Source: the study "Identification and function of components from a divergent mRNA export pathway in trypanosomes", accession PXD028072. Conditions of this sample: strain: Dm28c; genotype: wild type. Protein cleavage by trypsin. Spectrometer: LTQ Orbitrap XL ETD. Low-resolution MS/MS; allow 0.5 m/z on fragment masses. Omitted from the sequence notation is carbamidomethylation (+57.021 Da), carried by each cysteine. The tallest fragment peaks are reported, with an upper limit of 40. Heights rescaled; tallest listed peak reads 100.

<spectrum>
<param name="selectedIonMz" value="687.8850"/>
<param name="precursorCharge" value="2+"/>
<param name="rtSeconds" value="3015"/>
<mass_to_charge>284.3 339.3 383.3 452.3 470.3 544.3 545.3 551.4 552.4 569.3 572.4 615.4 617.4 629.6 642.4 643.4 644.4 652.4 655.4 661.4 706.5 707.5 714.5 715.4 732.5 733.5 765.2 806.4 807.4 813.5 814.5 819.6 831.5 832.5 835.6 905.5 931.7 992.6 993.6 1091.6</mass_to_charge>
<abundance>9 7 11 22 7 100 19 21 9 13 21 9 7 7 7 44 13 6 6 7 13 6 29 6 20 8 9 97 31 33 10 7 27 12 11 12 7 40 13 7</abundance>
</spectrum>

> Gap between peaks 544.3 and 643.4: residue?
The match is valine (V): gap 99.1, residue mass 99.1.

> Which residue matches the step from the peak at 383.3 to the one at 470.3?
The gap amounts to 87.0; the matching residue is serine (S) at residue mass 87.0.

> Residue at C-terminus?
Lysine (K)

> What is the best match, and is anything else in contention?
AVLVSVYVPENGK
Est. probability: 0.99

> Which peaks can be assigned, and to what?
y5 at 544.3, y6 at 643.4, y7 at 806.4, y8 at 905.5, y9 at 992.6, y10 at 1091.6, y12++ at 652.4, b3 at 284.3, b4 at 383.3, b5 at 470.3, b6 at 569.3, b7 at 732.5, b8 at 831.5, b5-H2O at 452.3, b6-H2O at 551.4, b7-H2O at 714.5, b8-H2O at 813.5, y5 isotope at 545.3, b6-H2O isotope at 552.4, y6 isotope at 644.4, b7-H2O isotope at 715.4, b7 isotope at 733.5, y7 isotope at 807.4, b8-H2O isotope at 814.5, b8 isotope at 832.5, y9 isotope at 993.6

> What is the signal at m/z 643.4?
The identity of the m/z 643.4 peak is y6: the last 6 residues (VPENGK), charge 1+.

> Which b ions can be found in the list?
b3, b4, b5, b6, b7 and b8.

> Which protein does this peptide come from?
Uncharacterized protein (ECC02_005055, A0A7J6Y5D4), residues 230 to 242; it is shared, with other genes numbering 5.